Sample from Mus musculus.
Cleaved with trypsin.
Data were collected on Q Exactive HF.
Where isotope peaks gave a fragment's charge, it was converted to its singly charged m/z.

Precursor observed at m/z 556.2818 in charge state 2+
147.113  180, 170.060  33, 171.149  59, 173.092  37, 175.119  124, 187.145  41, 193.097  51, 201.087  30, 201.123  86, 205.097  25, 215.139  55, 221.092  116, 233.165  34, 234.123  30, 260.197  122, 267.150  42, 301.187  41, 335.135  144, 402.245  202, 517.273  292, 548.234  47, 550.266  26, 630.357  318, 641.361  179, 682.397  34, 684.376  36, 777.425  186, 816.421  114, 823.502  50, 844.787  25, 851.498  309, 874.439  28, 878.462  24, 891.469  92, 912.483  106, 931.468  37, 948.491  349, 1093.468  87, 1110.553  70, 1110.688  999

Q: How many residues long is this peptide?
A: It contains 9 residues.

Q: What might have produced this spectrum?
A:
#1 YGNFIDNLR, probability 99%

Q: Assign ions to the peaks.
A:
ion	m/z
y1	175.119
y3	402.245
y4	517.273
y5	630.357
y6	777.425
y7	891.469
y8	948.491
b2	221.092
b3	335.135
y7-NH3	874.439
y8-NH3	931.468
a2	193.097

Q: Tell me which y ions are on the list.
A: y1, y3, y4, y5, y6, y7 and y8.

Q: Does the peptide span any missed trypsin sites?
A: None were missed.

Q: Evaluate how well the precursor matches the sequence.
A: Theory gives m/z 556.2802; the error is then +2.9 ppm.